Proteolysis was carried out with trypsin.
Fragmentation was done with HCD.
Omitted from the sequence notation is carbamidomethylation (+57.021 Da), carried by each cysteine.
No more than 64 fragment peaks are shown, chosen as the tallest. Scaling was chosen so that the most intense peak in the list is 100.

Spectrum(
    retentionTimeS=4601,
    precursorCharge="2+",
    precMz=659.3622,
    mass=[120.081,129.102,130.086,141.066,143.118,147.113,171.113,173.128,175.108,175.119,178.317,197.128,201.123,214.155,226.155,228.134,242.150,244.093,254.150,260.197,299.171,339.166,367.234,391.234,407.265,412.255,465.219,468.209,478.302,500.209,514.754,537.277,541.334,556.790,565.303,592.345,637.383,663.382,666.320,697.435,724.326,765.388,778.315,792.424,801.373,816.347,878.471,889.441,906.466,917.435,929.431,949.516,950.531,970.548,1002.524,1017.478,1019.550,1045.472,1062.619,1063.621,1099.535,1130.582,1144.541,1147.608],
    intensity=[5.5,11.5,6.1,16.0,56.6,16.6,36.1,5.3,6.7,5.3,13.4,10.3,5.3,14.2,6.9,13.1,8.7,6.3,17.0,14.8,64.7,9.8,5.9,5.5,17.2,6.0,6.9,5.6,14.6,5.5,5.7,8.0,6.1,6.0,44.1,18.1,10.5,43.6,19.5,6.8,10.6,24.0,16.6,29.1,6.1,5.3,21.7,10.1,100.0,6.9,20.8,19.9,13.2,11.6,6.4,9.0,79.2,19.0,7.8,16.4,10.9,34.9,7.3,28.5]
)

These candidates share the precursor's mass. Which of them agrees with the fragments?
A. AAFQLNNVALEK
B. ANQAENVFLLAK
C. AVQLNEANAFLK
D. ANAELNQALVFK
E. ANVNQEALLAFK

C: AVQLNEANAFLK. A count of matched b and y ions gives 1 for A, 1 for B, 13 for C, 1 for D and 2 for E.

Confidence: 99%
Assigned peaks: y1 at 147.113 | y2 at 260.197 | y3 at 407.265 | y4 at 478.302 | y5 at 592.345 | y6 at 663.382 | y7 at 792.424 | y8 at 906.466 | y9 at 1019.550 | y10 at 1147.608 | b2 at 171.113 | b3 at 299.171 | b4 at 412.255 | y1-H2O at 129.102 | y1-NH3 at 130.086 | y8-NH3 at 889.441 | y9-NH3 at 1002.524 | y10-NH3 at 1130.582 | y10-H2O^2 at 565.303 | a2 at 143.118 | int. QL-CO at 214.155 | int. VQ at 228.134 | int. QL at 242.150 | int. NE at 244.093 | Imm-F at 120.081